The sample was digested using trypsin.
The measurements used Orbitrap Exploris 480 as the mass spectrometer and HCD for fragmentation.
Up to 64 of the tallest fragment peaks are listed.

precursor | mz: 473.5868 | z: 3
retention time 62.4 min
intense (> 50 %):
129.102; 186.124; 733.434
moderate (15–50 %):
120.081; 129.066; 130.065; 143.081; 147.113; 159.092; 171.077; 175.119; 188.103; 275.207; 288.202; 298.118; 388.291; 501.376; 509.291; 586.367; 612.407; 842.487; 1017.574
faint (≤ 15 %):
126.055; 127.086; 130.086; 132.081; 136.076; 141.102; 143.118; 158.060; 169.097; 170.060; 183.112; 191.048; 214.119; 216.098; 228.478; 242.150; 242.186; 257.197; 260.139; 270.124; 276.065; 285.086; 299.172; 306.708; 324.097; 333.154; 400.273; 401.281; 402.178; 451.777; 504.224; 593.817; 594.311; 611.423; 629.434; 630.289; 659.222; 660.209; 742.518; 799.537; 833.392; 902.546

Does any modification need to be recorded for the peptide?
The answer is no.

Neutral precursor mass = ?
1417.739 Da, the result of (m/z minus 1.00728) times 3.

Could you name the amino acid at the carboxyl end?
That is lysine (K).

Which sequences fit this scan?
- NTWDCGLQILKK: 99%

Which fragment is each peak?
129.10  y1-H2O
130.09  y1-NH3
147.11  y1
159.09  imm W
188.10  a2
216.10  b2
257.20  y2-H2O
275.21  y2
276.07  internal-DCG
299.17  internal-GLQ
306.71  y5-NH3^2+
388.29  y3
400.27  y7^2+
402.18  b3
451.78  y8^2+
501.38  y4
509.29  y9^2+
593.82  y10-NH3^2+
612.41  y5-NH3
629.43  y5
659.22  b6-H2O
660.21  b6-NH3
742.52  y6
799.54  y7
902.55  y8
1017.57  y9